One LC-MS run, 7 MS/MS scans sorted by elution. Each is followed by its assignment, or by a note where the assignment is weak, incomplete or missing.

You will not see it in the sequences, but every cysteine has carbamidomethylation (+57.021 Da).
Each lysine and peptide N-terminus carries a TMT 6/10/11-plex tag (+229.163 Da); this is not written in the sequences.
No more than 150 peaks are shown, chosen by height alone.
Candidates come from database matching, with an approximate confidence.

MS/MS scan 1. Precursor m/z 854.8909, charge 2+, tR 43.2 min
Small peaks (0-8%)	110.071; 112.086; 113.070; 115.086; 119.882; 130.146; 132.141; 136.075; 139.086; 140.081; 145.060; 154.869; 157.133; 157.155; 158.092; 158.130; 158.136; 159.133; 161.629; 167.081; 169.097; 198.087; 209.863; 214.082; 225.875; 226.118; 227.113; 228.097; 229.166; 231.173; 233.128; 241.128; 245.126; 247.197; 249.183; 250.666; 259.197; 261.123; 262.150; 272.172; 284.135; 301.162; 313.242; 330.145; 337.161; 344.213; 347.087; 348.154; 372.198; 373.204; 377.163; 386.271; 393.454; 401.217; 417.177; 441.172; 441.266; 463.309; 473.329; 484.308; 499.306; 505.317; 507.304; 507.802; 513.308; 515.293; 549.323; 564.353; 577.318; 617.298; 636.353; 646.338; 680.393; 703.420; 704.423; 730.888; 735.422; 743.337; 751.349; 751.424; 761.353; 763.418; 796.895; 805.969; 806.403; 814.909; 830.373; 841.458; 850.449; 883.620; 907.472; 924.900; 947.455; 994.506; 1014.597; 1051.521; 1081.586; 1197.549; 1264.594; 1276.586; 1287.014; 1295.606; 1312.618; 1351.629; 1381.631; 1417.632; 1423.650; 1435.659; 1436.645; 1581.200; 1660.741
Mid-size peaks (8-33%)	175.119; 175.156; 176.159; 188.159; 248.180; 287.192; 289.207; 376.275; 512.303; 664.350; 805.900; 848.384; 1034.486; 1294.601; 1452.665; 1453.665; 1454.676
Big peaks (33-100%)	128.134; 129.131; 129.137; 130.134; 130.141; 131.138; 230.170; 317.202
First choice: SPYSVSGSGSTAGS(+79.97)R (confidence 50%) / SPYSVSGSGS(+79.97)TAGSR (confidence 25%) / SPYSVSGSGST(+79.97)AGSR (confidence 25%)
The doubt is over which residue is modified.
Protein: Plectin (PLEC, Q15149)
Location: 4613-4627
Protein's organism: Homo sapiens
Peak identities for the leading candidate:
175.119 → y1
317.202 → b1
577.318 → b3
664.350 → b4
763.418 → b5
850.449 → b6
907.472 → b7
994.506 → b8
1051.521 → b9
158.092 → y1-NH3
301.162 → y3-H3PO4
372.198 → y4-H3PO4
617.298 → y7-H3PO4
761.353 → y9-H3PO4
848.384 → y10-H3PO4
947.455 → y11-H3PO4
1034.486 → y12-H3PO4
1197.549 → y13-H3PO4
1294.601 → y14-H3PO4
646.338 → b4-H2O
289.207 → a1
549.323 → a3
636.353 → a4
735.422 → a5
805.900 → precursor-H3PO4²⁺
330.145 → PYS-H2O internal
348.154 → PYS internal
112.086 → imm(R-NH3)
136.075 → imm(Y)
230.170 → cleaved tag
128.134 → reporter
129.131 → reporter
129.137 → reporter
130.134 → reporter
130.141 → reporter
130.146 → reporter
131.138 → reporter
132.141 → reporter+i
231.173 → cleaved tag+i
373.204 → y4-H3PO4+i
806.403 → precursor-H3PO4²⁺+i
1295.606 → y14-H3PO4+i

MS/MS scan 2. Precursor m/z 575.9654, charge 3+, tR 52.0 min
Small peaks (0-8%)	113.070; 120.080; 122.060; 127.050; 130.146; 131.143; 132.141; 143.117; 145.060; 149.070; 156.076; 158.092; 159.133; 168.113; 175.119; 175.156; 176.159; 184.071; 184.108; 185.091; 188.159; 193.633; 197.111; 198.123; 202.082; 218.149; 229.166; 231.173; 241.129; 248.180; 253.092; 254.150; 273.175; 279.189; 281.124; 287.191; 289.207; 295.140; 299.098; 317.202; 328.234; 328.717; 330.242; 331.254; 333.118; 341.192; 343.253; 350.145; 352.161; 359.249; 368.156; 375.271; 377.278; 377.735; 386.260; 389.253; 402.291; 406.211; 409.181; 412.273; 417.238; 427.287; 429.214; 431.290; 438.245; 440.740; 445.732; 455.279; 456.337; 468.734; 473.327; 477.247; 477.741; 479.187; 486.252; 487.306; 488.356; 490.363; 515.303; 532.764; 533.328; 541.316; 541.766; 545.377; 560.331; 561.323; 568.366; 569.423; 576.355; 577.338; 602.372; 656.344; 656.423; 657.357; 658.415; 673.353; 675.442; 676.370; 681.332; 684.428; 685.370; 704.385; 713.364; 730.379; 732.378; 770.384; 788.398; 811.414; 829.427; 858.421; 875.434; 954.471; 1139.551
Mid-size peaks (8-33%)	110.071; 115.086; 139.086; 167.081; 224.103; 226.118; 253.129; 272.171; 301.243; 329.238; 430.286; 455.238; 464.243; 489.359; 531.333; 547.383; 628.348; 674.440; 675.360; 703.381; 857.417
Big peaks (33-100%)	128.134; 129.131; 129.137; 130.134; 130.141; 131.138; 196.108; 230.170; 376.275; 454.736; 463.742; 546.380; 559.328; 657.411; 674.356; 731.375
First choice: VTEN(+0.98)GGS(+79.97)PQGIK (confidence 90%)
Theoretical neutral mass: 1724.8752 Da
Mass error: -0.5 ppm
Protein: Ras-responsive element-binding protein 1 (RREB1, Q92766)
Location: 30-41
Protein's organism: Homo sapiens
Residues whose order the peaks leave open: S7-P8
Peak identities:
376.275 → y1
489.359 → y2
546.380 → y3
674.440 → y4
329.238 → b1
430.286 → b2
559.328 → b3
674.356 → b4
731.375 → b5
788.398 → b6
359.249 → y1-NH3
657.411 → y4-NH3
377.735 → y5-NH3²⁺
412.273 → b2-H2O
541.316 → b3-H2O
656.344 → b4-H2O
713.364 → b5-H2O
770.384 → b6-H2O
857.417 → b7-H3PO4
954.471 → b8-H3PO4
1139.551 → b10-H3PO4
301.243 → a1
402.291 → a2
531.333 → a3
703.381 → a5
198.123 → PQ-CO internal
226.118 → PQ internal
230.170 → cleaved tag
128.134 → reporter
129.131 → reporter
129.137 → reporter
130.134 → reporter
130.141 → reporter
130.146 → reporter
131.138 → reporter
131.143 → reporter
132.141 → reporter+i
231.173 → cleaved tag+i
330.242 → b1+i
377.278 → y1+i
431.290 → b2+i
490.363 → y2+i
547.383 → y3+i
560.331 → b3+i
658.415 → y4-NH3+i
675.360 → b4+i
675.442 → y4+i
704.385 → a5+i
732.378 → b5+i
858.421 → b7-H3PO4+i

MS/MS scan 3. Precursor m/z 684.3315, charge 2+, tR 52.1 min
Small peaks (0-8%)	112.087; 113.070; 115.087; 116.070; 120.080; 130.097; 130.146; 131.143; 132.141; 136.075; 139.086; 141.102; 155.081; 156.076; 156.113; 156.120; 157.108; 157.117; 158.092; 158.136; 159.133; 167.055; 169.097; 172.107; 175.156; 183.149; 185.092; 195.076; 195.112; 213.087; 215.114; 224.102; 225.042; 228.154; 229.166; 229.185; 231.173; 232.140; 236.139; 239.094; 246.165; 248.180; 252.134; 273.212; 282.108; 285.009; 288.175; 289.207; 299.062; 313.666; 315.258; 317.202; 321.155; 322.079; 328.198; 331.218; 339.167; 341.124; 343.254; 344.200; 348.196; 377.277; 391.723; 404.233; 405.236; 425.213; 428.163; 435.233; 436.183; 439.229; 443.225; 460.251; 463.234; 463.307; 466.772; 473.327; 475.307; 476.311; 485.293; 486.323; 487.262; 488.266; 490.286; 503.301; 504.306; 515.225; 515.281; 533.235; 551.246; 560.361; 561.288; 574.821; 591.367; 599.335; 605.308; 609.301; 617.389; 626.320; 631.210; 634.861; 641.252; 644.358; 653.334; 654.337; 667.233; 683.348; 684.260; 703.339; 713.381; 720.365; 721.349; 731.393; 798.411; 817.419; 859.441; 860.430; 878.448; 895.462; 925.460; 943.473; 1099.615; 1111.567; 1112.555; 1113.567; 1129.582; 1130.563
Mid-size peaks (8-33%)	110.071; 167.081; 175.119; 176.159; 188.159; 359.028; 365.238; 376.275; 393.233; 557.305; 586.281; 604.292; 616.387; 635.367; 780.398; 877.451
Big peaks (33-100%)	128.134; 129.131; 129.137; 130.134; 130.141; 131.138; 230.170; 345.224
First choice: YPPGS(+79.97)PDLGR (confidence 99%)
Theoretical neutral mass: 1366.6485 Da
Mass error: -0.1 ppm
Protein: Protocadherin-1 (PCDH1, Q08174)
Location: 958-967
Protein's organism: Homo sapiens
Residues whose order the peaks leave open: P3-G4
Peak identities:
175.119 → y1
232.140 → y2
345.224 → y3
460.251 → y4
557.305 → y5
393.233 → b1
490.286 → b2
644.358 → b4
157.108 → y1-H2O
158.092 → y1-NH3
215.114 → y2-NH3
328.198 → y3-NH3
443.225 → y4-NH3
626.320 → y6-H3PO4
313.666 → y6-H3PO4²⁺
780.398 → y8-H3PO4
877.451 → y9-H3PO4
439.229 → y9-H3PO4²⁺
713.381 → b5-H3PO4
925.460 → b7-H3PO4
365.238 → a1
252.134 → PPG internal
322.079 → PGS(+79.97) internal
631.210 → PPGS(+79.97)PD internal
112.087 → imm(R-NH3)
136.075 → imm(Y)
230.170 → cleaved tag
128.134 → reporter
129.131 → reporter
129.137 → reporter
130.134 → reporter
130.141 → reporter
130.146 → reporter
131.138 → reporter
131.143 → reporter
132.141 → reporter+i
231.173 → cleaved tag+i
878.448 → y9-H3PO4+i

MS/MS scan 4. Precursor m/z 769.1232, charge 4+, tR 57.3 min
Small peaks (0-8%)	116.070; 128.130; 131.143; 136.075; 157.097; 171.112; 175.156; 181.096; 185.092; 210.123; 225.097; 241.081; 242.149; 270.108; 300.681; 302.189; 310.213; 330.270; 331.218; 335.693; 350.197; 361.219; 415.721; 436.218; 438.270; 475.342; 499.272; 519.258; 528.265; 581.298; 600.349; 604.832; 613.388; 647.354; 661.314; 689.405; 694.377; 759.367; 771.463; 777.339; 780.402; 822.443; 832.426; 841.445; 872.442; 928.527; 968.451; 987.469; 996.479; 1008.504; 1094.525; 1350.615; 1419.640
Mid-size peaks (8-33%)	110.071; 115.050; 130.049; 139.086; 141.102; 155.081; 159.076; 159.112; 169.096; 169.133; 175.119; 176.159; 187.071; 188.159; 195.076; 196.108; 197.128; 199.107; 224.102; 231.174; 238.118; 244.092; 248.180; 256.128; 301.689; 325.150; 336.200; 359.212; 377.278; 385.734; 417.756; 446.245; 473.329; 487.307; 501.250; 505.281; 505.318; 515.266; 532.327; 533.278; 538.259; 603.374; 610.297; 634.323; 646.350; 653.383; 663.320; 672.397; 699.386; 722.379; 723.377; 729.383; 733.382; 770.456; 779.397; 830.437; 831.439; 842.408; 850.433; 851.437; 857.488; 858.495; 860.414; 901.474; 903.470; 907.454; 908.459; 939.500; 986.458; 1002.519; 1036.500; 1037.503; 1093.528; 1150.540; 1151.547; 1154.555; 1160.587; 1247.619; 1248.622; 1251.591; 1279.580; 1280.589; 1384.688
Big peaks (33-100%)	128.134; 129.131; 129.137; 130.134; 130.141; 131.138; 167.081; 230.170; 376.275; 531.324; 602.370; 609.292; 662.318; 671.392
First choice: ESSEPTGS(+79.97)PAPVIQHSSATAPSN(+0.98)GLSVR (confidence 90%)
Theoretical neutral mass: 3072.4604 Da
Mass error: +1.1 ppm
Protein: Cyclic AMP-dependent transcription factor ATF-7 (ATF7, P17544)
Location: 416-443
Protein's organism: Homo sapiens
Residues whose order the peaks leave open: G7-Q14, S17-A18, G24-L25, S26-V27
Peak identities:
175.119 → y1
361.219 → y3
531.324 → y5
646.350 → y6
733.382 → y7
830.437 → y8
415.721 → y8²⁺
901.474 → y9
1002.519 → y10
1160.587 → y12
1247.619 → y13
1384.688 → y14
359.212 → b1
446.245 → b2
533.278 → b3
662.318 → b4
759.367 → b5
860.414 → b6
515.266 → b3-H2O
842.408 → b6-H2O
986.458 → b8-H3PO4
1154.555 → b10-H3PO4
331.218 → a1
505.281 → a3
634.323 → a4
832.426 → a6
238.118 → PTG-H2O internal
256.128 → PTG internal
310.213 → PVI internal
438.270 → PVIQ internal
110.071 → imm(H)
230.170 → cleaved tag
128.130 → reporter
128.134 → reporter
129.131 → reporter
129.137 → reporter
130.134 → reporter
130.141 → reporter
131.138 → reporter
131.143 → reporter
231.174 → cleaved tag+i
532.327 → y5+i
647.354 → y6+i
663.320 → b4+i
831.439 → y8+i
987.469 → b8-H3PO4+i
1248.622 → y13+i

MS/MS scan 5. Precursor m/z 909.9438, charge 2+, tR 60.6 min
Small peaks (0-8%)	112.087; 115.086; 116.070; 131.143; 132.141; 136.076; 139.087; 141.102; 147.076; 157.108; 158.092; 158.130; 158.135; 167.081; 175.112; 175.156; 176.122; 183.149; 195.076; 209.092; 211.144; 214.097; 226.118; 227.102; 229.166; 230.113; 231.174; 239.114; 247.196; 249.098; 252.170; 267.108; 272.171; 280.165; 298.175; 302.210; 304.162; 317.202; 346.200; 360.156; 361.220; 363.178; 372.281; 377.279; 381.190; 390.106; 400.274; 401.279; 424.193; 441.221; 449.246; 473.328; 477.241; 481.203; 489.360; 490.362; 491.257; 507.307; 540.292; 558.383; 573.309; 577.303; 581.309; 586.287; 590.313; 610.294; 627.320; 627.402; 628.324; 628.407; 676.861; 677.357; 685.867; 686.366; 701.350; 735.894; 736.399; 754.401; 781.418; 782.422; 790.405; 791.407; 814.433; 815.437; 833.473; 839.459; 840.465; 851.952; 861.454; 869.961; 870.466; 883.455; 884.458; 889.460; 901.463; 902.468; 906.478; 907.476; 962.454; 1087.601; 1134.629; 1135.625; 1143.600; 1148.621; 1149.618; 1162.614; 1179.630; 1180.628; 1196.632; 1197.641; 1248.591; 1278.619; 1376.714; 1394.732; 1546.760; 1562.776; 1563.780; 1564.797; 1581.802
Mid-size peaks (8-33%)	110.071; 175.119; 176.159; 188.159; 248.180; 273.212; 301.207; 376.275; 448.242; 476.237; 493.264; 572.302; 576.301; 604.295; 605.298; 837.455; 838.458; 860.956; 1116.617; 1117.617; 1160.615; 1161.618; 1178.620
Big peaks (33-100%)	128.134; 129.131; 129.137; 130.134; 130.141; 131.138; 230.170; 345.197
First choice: DMQPLS(+79.97)PISVHER selected as M+1 (confidence 99%)
Theoretical neutral mass: 1816.8746 Da
Protein: Retinoblastoma-like protein 1 (RBL1, P28749)
Location: 635-647
Protein's organism: Homo sapiens
Residues whose order the peaks leave open: P7-I8
Peak identities:
175.119 → y1
304.162 → y2
441.221 → y3
540.292 → y4
627.320 → y5
837.455 → y7
345.197 → b1
476.237 → b2
604.295 → b3
701.350 → b4
814.433 → b5
157.108 → y1-H2O
158.092 → y1-NH3
424.193 → y3-NH3
610.294 → y5-NH3
906.478 → y8-H3PO4
1116.617 → y10-H3PO4
586.287 → b3-H2O
883.455 → b6-H3PO4
317.202 → a1
448.242 → a2
576.301 → a3
280.165 → PIS-H2O internal
298.175 → PIS internal
110.071 → imm(H)
112.087 → imm(R-NH3)
230.170 → cleaved tag
128.134 → reporter
129.131 → reporter
129.137 → reporter
130.134 → reporter
130.141 → reporter
131.138 → reporter
131.143 → reporter
132.141 → reporter+i
176.122 → y1+i
231.174 → cleaved tag+i
346.200 → b1+i
449.246 → a2+i
477.241 → b2+i
577.303 → a3+i
605.298 → b3+i
628.324 → y5+i
815.437 → b5+i
838.458 → y7+i
839.459 → y7+2i
840.465 → y7+3i
884.458 → b6-H3PO4+i
907.476 → y8-H3PO4+i
1117.617 → y10-H3PO4+i

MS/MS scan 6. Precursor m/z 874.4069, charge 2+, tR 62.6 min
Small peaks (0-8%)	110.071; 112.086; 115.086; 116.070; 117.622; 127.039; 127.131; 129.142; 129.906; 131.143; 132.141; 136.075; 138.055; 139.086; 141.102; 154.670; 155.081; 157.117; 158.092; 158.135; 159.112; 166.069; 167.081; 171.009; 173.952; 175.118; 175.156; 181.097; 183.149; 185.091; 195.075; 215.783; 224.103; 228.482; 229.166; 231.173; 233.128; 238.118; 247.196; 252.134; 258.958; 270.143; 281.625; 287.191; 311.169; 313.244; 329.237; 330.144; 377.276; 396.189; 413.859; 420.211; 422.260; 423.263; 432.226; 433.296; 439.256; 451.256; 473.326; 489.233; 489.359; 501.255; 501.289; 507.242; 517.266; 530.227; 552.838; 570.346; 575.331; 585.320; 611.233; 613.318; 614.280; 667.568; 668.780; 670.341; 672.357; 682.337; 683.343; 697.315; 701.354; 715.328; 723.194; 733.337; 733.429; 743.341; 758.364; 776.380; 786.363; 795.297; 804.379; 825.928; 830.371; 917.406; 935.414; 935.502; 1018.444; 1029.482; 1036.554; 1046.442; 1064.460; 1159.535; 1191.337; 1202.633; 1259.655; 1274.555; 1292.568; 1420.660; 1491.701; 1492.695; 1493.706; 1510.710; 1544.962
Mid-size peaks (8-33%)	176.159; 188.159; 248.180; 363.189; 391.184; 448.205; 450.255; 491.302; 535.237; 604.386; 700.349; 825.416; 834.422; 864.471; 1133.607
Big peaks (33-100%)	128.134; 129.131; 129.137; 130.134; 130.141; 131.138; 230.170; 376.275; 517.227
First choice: CGS(+79.97)PTAMEIDK selected as M+1 (confidence 98%)
Theoretical neutral mass: 1745.8135 Da
Protein: Inositol-trisphosphate 3-kinase B (ITPKB, P27987)
Location: 267-277
Protein's organism: Homo sapiens
Residues whose order the peaks leave open: C1-S3
Peak identities:
376.275 → y1
491.302 → y2
604.386 → y3
733.429 → y4
864.471 → y5
935.502 → y6
1036.554 → y7
1133.607 → y8
1202.633 → y9-H3PO4
1259.655 → y10-H3PO4
230.170 → cleaved tag
127.131 → reporter
128.134 → reporter
129.131 → reporter
129.137 → reporter
129.142 → reporter
130.134 → reporter
130.141 → reporter
131.138 → reporter
131.143 → reporter
132.141 → reporter+i
231.173 → cleaved tag+i
377.276 → y1+i

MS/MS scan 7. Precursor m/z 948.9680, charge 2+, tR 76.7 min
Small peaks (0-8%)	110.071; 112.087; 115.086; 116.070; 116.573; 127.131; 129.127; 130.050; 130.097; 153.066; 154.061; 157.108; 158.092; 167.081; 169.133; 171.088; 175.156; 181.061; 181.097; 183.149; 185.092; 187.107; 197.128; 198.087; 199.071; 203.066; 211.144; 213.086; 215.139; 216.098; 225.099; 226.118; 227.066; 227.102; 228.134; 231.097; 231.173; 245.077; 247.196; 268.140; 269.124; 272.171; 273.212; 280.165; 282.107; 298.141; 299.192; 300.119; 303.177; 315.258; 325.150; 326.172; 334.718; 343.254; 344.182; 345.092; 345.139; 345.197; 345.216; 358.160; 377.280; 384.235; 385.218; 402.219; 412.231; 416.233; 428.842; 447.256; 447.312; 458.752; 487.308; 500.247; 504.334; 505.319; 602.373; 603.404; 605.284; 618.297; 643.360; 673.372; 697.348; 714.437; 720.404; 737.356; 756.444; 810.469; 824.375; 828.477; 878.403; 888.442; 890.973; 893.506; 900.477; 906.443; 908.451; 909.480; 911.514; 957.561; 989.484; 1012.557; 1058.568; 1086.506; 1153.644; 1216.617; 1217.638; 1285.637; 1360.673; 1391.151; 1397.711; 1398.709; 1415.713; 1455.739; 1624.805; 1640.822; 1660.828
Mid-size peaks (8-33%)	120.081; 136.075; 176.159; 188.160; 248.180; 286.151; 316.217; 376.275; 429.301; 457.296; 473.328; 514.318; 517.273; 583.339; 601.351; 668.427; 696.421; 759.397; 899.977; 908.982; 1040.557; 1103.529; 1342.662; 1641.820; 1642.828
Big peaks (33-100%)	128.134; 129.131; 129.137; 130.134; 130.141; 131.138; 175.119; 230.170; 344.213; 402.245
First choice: NLGSINT(+79.97)ELQ(+0.98)DVQR (confidence 90%)
Theoretical neutral mass: 1895.9193 Da
Mass error: +1.1 ppm
Protein: Vesicle-trafficking protein SEC22b (SEC22B, O75396)
Location: 134-147
Protein's organism: Homo sapiens
Residues whose order the peaks leave open: L9-Q10
Peak identities:
175.119 → y1
303.177 → y2
402.245 → y3
517.273 → y4
759.397 → y6
888.442 → y7
344.213 → b1
457.296 → b2
514.318 → b3
601.351 → b4
714.437 → b5
828.477 → b6
157.108 → y1-H2O
158.092 → y1-NH3
286.151 → y2-NH3
384.235 → y3-H2O
385.218 → y3-NH3
500.247 → y4-NH3
1285.637 → y11-H3PO4
1342.662 → y12-H3PO4
1455.739 → y13-H3PO4
583.339 → b4-H2O
696.421 → b5-H2O
810.469 → b6-H2O
911.514 → b7-H3PO4
1040.557 → b8-H3PO4
1153.644 → b9-H3PO4
1397.711 → b11-H3PO4
316.217 → a1
429.301 → a2
899.977 → precursor-H3PO4²⁺
228.134 → IN internal
245.077 → Q(+0.98)D internal
358.160 → LQ(+0.98)D internal
112.087 → imm(R-NH3)
230.170 → cleaved tag
127.131 → reporter
128.134 → reporter
129.127 → reporter
129.131 → reporter
129.137 → reporter
130.134 → reporter
130.141 → reporter
131.138 → reporter
231.173 → cleaved tag+i
900.477 → precursor-H3PO4²⁺+i
1398.709 → b11-H3PO4+i

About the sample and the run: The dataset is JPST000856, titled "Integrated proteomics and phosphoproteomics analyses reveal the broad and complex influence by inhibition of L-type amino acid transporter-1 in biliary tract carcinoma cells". The sample was sourced from Homo sapiens. Cells treated with JPH203 for 1 day; proteins digested, TMT-labelled, phosphopeptides enriched by immobilized metal affinity chromatography (IMAC) or whole proteome analysed; fractionated; LC-MS/MS on Q Exactive with MS2-based TMT quantitation. Sample details: strain: KKU-213; material: biliary tract cancer cells; extract: IMAC phosphopeptide enrichment. Digestion was done with trypsin. MS instrument: Q Exactive.